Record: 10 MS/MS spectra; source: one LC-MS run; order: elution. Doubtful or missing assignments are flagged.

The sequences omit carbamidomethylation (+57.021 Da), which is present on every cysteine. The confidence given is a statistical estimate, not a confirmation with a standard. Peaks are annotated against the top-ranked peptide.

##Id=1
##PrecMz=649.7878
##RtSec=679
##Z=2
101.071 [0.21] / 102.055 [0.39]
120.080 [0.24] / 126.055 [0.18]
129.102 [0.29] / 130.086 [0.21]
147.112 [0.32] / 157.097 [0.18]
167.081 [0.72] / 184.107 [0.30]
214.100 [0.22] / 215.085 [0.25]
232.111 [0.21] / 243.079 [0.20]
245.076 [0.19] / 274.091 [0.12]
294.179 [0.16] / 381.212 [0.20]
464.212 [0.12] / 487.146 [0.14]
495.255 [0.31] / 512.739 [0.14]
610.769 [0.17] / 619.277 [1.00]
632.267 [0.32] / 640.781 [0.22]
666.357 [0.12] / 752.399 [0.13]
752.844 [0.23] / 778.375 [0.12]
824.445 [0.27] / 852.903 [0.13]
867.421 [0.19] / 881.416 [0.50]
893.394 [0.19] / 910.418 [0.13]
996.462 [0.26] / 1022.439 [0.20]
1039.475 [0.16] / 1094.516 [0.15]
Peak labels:
| m/z | ion |
|---|---|
| 102.055 | E immonium |
| 147.112 | y1 |
| 495.255 | y4 |
| 129.102 | y1-H2O |
| 120.080 | F immonium |
| 640.781 | precursor-H2O²⁺ |
| 232.111 | a2 |
| 130.086 | y1-NH3 |
| 101.071 | a1 |
| 243.079 | b2-NH3 |
| 381.212 | y3 |
| 1022.439 | y8-NH3 |
| 893.394 | y7-NH3 |
| 294.179 | y2 |
| 1039.475 | y8 |
| 487.146 | b4-NH3 |
| 910.418 | y7 |
| 778.375 | y6-NH3 |
| 666.357 | y5 |
Hits:
* QMEDEK(carb)NSFK (90%)
Protein: Myosin-9 (MYH9, Q258K2) | Measured neutral mass: 1297.561 Da

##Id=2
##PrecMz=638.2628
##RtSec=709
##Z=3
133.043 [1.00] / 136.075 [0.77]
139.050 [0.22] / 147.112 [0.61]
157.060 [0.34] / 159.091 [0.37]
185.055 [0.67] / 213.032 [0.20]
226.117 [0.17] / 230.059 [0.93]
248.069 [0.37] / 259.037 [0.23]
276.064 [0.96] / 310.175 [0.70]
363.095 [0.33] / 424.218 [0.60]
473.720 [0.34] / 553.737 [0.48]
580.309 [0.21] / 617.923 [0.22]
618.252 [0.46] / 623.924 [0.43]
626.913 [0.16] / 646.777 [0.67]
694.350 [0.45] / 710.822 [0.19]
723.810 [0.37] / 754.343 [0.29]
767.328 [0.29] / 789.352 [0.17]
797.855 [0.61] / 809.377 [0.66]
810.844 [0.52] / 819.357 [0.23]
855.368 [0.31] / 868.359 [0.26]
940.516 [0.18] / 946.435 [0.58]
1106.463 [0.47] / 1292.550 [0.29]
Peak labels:
| m/z | ion |
|---|---|
| 133.043 | a1 |
| 276.064 | b2 |
| 136.075 | Y immonium |
| 310.175 | y2 |
| 646.777 | y10²⁺ |
| 809.377 | y7 |
| 147.112 | y1 |
| 424.218 | y3 |
| 946.435 | y8 |
| 810.844 | y13-NH3²⁺ |
| 553.737 | y9²⁺ |
| 1106.463 | y9 |
| 694.350 | y6 |
| 723.810 | y11-NH3²⁺ |
| 248.069 | a2 |
| 159.091 | W immonium |
| 473.720 | y8²⁺ |
| 363.095 | b3 |
| 1292.550 | y10 |
| 767.328 | y12-NH3²⁺ |
| 868.359 | y14-NH3²⁺ |
| 819.357 | y13²⁺ |
| 580.309 | y5 |
Hits:
* CDSSK(carb)WCHDNGVNYK (75%)
* none of these (25%)
Measured neutral mass: 1911.767 Da

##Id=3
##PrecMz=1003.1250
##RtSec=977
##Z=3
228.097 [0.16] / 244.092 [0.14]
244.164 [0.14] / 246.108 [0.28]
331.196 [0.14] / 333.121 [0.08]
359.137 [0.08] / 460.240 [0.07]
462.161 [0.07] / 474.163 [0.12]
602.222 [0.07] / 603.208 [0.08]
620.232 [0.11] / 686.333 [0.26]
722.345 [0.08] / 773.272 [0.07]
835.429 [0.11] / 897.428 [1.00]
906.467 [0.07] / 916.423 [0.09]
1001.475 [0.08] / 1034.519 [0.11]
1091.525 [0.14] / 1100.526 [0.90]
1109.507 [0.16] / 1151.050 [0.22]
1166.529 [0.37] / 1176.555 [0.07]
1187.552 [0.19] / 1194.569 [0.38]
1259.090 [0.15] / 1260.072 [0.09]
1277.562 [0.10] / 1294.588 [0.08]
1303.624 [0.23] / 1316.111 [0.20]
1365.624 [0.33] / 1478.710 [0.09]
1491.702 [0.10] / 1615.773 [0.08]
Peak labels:
| m/z | ion |
|---|---|
| 897.428 | y8 |
| 1100.526 | y21²⁺ |
| 1194.569 | y23²⁺ |
| 1166.529 | y11 |
| 1365.624 | y13 |
| 246.108 | b3 |
| 686.333 | y6 |
| 1151.050 | y22²⁺ |
| 1316.111 | y25²⁺ |
| 1109.507 | y10 |
| 228.097 | b3-H2O |
| 1259.090 | y24²⁺ |
| 1091.525 | y21-H2O²⁺ |
| 244.092 | int NE |
| 331.196 | y3 |
| 244.164 | y2 |
| 474.163 | b5-NH3 |
| 620.232 | b6 |
| 1277.562 | b13 |
| 1478.710 | y14 |
| 916.423 | y17²⁺ |
| 1615.773 | y15 |
| 603.208 | b6-NH3 |
| 1294.588 | y12 |
| 359.137 | b4-H2O |
| 333.121 | int SMN |
| 1001.475 | y19²⁺ |
| 602.222 | b6-H2O |
| 462.161 | int SMNE |
| 460.240 | y4 |
Hits:
* SASMNESTPTGITDHIAQGPDPNPEESPK (99%)
Protein: OCIA domain-containing protein 1 (OCIAD1, A0A8C0SG06) | Measured neutral mass: 3006.353 Da | Cleavage: one end was not made by the enzyme

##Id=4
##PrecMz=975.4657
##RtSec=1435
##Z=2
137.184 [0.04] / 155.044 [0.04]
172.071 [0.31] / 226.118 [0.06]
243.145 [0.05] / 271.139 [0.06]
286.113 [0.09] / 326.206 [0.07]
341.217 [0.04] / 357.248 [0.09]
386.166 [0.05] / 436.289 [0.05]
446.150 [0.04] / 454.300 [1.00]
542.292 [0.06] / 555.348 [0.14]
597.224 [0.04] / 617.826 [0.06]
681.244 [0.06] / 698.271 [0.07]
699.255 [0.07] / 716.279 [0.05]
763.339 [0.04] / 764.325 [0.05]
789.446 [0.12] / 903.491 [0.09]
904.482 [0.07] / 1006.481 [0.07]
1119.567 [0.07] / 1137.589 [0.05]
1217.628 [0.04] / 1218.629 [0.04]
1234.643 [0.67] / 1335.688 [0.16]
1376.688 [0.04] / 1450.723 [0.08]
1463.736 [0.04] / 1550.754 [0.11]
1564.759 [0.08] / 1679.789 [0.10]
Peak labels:
| m/z | ion |
|---|---|
| 454.300 | y4 |
| 1234.643 | y11 |
| 172.071 | b2 |
| 1335.688 | y12 |
| 555.348 | y5 |
| 789.446 | y7 |
| 1679.789 | y15 |
| 903.491 | y8 |
| 357.248 | y3 |
| 1564.759 | y14 |
| 1450.723 | y13 |
| 698.271 | b7-H2O |
| 699.255 | b7-NH3 |
| 271.139 | b3 |
| 617.826 | y11²⁺ |
| 436.289 | y4-H2O |
| 716.279 | b7 |
| 1137.589 | y10 |
| 386.166 | b4 |
| 243.145 | a3 |
| 446.150 | int DNN(deam)T |
| 597.224 | b6-H2O |
| 155.044 | b2-NH3 |
Hits:
* GNVDNN(deam)TPYANSFTPPIK (80%)
* GNVDN(deam)NTPYANSFTPPIK (20%)
Localization is not certain.
Protein: EGF-like repeat and discoidin I-like domain-containing protein 3 (EDIL3, A0A8C0Q139) | Measured neutral mass: 1948.917 Da

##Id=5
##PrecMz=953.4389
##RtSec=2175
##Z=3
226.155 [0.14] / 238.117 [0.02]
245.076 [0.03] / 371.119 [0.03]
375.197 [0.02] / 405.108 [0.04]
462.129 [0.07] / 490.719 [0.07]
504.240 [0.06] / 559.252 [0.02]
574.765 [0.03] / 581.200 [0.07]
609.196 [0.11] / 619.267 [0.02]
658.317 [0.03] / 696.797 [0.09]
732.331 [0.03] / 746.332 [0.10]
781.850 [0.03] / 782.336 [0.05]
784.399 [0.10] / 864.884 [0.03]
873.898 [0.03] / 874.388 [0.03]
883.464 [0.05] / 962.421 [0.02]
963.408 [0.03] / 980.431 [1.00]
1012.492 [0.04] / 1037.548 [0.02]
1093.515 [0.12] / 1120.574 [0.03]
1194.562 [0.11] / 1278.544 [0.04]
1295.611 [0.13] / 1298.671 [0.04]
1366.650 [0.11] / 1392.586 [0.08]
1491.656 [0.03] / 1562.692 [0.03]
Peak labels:
| m/z | ion |
|---|---|
| 980.431 | y8 |
| 226.155 | int PK |
| 1295.611 | y11 |
| 1093.515 | y9 |
| 609.196 | b5 |
| 1194.562 | y10 |
| 1366.650 | y12 |
| 746.332 | b13²⁺ |
| 696.797 | b12²⁺ |
| 1392.586 | b12 |
| 490.719 | y8²⁺ |
| 581.200 | a5 |
| 462.129 | b4 |
| 504.240 | y4 |
| 782.336 | y6 |
| 405.108 | b3 |
| 1012.492 | y18²⁺ |
| 1278.544 | b11 |
| 1491.656 | b13 |
| 873.898 | b16-H2O²⁺ |
| 1562.692 | b14 |
| 781.850 | b14²⁺ |
| 658.317 | int PPSYNV |
| 245.076 | b2 |
| 874.388 | b16-NH3²⁺ |
| 963.408 | y8-NH3 |
| 962.421 | y8-H2O |
| 375.197 | y3 |
| 619.267 | y5 |
| 559.252 | int PPSYN |
Hits:
* DECGFPKPPSYNVATTLPTYDEAER with an M+1 precursor (99%)
Protein: Nedd4 family interacting protein 1 (NDFIP1, A0A8C0M5C2) | Measured neutral mass: 2857.295 Da (M+1 peak)

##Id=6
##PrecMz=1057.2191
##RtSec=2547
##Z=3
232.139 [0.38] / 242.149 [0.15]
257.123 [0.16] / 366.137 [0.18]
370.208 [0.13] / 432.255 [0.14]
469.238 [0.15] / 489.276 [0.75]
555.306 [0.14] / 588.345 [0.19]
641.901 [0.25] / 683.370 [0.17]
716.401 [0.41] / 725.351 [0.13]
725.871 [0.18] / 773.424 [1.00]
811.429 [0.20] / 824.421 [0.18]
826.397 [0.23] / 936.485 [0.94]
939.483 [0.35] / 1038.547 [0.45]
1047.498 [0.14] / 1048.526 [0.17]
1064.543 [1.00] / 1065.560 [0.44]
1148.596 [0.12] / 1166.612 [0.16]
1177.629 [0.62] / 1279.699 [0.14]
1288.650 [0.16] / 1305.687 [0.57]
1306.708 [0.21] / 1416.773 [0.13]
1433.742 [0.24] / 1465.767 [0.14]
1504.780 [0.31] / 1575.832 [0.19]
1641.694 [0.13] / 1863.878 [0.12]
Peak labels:
| m/z | ion |
|---|---|
| 773.424 | y9 |
| 1064.543 | y11 |
| 936.485 | y10 |
| 489.276 | y5 |
| 1177.629 | y12 |
| 1305.687 | y13 |
| 1038.547 | b10 |
| 716.401 | y8 |
| 232.139 | y2 |
| 939.483 | b9 |
| 1504.780 | y15 |
| 1433.742 | y14 |
| 811.429 | b8 |
| 588.345 | y6 |
| 683.370 | b7 |
| 257.123 | int QQ |
| 1166.612 | b11 |
| 1288.650 | y13-NH3 |
| 469.238 | int PTAAQ |
| 242.149 | int QL |
| 1279.699 | b12 |
| 432.255 | y4 |
| 1465.767 | b14 |
| 555.306 | b6 |
| 370.208 | int QQL |
| 1148.596 | b11-H2O |
Hits:
* ITPTAAQQQVQLDAQAAQQLQYGGAVGTVGR with an M+1 precursor (98%)
Protein: Toll-interacting protein (TOLLIP, A0A8P0TL06) | Measured neutral mass: 3168.635 Da (M+1 peak)

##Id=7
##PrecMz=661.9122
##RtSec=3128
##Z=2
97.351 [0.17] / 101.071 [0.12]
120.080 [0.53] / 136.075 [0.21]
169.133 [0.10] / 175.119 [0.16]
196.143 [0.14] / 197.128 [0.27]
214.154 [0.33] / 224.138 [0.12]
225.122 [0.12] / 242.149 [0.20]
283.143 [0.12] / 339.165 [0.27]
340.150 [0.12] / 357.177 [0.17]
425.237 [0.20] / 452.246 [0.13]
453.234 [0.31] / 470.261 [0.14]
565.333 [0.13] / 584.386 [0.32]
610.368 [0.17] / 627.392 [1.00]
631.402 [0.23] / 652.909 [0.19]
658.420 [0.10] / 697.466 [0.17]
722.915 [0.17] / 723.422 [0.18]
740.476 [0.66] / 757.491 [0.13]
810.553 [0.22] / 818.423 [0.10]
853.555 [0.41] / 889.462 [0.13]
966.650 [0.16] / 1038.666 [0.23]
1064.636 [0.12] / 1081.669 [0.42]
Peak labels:
| m/z | ion |
|---|---|
| 627.392 | y5 |
| 740.476 | y6 |
| 1081.669 | y9 |
| 853.555 | y7 |
| 214.154 | a2 |
| 453.234 | b4-NH3 |
| 339.165 | b3-H2O |
| 242.149 | b2 |
| 652.909 | precursor-H2O²⁺ |
| 610.368 | y5-NH3 |
| 357.177 | b3 |
| 175.119 | y1 |
| 966.650 | y8 |
| 470.261 | b4 |
| 452.246 | b4-H2O |
| 565.333 | b5-H2O |
| 101.071 | a1 |
| 1064.636 | y9-NH3 |
| 224.138 | b2-H2O |
| 225.122 | b2-NH3 |
| 340.150 | b3-NH3 |
Hits:
* QLDLLLPK(carb)LAR (90%)
Protein: Prostacyclin synthase (PTGIS, A0A8I3PJM8) | Measured neutral mass: 1321.810 Da

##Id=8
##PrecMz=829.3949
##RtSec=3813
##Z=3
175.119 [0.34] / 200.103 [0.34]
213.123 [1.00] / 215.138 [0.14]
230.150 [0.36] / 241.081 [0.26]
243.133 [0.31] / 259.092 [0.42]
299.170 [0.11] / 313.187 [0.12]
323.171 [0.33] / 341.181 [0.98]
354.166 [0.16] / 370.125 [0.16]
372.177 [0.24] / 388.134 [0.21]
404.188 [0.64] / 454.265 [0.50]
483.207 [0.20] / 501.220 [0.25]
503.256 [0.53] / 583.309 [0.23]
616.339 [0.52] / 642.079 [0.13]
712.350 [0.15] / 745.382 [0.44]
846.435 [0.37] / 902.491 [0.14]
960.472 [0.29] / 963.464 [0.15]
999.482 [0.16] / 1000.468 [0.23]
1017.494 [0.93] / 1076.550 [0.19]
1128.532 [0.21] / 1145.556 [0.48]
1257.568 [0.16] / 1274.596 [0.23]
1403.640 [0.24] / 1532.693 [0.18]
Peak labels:
| m/z | ion |
|---|---|
| 213.123 | b2 |
| 341.181 | b3 |
| 1017.494 | y9 |
| 404.188 | y3 |
| 503.256 | y4 |
| 616.339 | y5 |
| 454.265 | b4 |
| 1145.556 | y10 |
| 745.382 | y6 |
| 259.092 | int EE |
| 846.435 | y7 |
| 175.119 | y1 |
| 200.103 | int AQ |
| 323.171 | b3-H2O |
| 243.133 | int LE |
| 960.472 | y8 |
| 241.081 | int EE-H2O |
| 501.220 | int LEEE |
| 1403.640 | y12 |
| 372.177 | int LEE |
| 583.309 | b5 |
| 1274.596 | y11 |
| 1000.468 | y9-NH3 |
| 388.134 | int EEE |
| 1128.532 | y10-NH3 |
| 1532.693 | y13 |
| 370.125 | int EEE-H2O |
| 1257.568 | y11-NH3 |
| 354.166 | int LEE-H2O |
| 999.482 | y9-H2O |
| 712.350 | b6 |
| 215.138 | int LE-CO |
| 313.187 | a3 |
Hits:
* (fo)-IAQLEEELEEEQGNTELVNDR (85%)
* none of these (15%)
Protein: Myosin-9 (MYH9, Q258K2) | Measured neutral mass: 2485.163 Da

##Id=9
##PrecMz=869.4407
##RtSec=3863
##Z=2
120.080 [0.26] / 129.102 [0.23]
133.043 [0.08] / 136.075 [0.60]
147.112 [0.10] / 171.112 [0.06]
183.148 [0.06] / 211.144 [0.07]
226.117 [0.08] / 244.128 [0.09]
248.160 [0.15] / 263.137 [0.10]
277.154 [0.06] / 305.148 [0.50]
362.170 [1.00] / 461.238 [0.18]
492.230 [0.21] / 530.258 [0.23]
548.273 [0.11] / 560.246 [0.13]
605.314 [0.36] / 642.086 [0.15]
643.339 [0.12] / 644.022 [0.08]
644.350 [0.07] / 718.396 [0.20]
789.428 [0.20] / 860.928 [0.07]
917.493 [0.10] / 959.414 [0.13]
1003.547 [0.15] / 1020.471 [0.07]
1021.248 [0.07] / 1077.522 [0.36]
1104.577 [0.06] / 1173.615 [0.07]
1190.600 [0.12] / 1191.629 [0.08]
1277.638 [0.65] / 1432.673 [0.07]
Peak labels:
| m/z | ion |
|---|---|
| 362.170 | b3 |
| 1277.638 | y11 |
| 136.075 | Y immonium |
| 305.148 | b2 |
| 605.314 | y5 |
| 1077.522 | y9 |
| 129.102 | y1-H2O |
| 530.258 | b5-H2O |
| 492.230 | y4 |
| 789.428 | y7 |
| 718.396 | y6 |
| 461.238 | b4 |
| 248.160 | y2 |
| 643.339 | b6-H2O |
| 1190.600 | y10 |
| 548.273 | b5 |
| 917.493 | y8 |
| 147.112 | y1 |
| 244.128 | int GVS |
| 133.043 | C(cam) immonium |
| 226.117 | int GVS-H2O |
| 860.928 | precursor-NH3²⁺ |
| 1020.471 | b9 |
| 277.154 | a2 |
Hits:
* (fo)-LYGVSLCQAILDETK (85%)
* none of these (15%)
Measured neutral mass: 1736.867 Da

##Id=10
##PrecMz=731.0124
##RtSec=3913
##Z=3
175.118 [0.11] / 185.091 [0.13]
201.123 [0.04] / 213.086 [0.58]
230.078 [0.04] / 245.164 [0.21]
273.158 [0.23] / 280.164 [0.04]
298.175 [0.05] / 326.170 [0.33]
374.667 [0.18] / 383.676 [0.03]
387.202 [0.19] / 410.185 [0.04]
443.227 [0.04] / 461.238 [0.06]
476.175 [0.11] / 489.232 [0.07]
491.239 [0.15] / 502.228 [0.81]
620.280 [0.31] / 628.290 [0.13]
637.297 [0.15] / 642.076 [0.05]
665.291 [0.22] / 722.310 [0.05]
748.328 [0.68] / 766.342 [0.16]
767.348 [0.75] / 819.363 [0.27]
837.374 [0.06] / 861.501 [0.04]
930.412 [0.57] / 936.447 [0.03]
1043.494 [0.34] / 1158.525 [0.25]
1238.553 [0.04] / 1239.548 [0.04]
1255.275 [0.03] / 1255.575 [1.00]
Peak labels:
| m/z | ion |
|---|---|
| 1255.575 | y10 |
| 502.228 | b4 |
| 767.348 | y6 |
| 748.328 | b6-H2O |
| 213.086 | int PD |
| 930.412 | y7 |
| 1043.494 | y8 |
| 326.170 | int PDL |
| 620.280 | y5 |
| 819.363 | b7-H2O |
| 1158.525 | y9 |
| 273.158 | b2 |
| 665.291 | b5 |
| 245.164 | a2 |
| 387.202 | b3 |
| 766.342 | b6 |
| 637.297 | a5 |
| 491.239 | y4 |
| 628.290 | y10²⁺ |
| 185.091 | int PD-CO |
| 175.118 | y1 |
| 489.232 | int PDLY |
| 837.374 | b7 |
| 230.078 | int ND |
| 1239.548 | y10-NH3 iso1 |
| 1238.553 | y10-NH3 |
| 936.447 | b8 |
Hits:
* (+26)-VFNDYTAVPDLYFENAMR (90%)
Measured neutral mass: 2190.015 Da

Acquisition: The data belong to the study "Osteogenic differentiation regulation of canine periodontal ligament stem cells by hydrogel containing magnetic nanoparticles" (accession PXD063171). Organism of origin: Canis lupus lupus. Sample details: material: periodontal ligament stem cells. Digestion of the proteins employed trypsin. MS used: Q Exactive.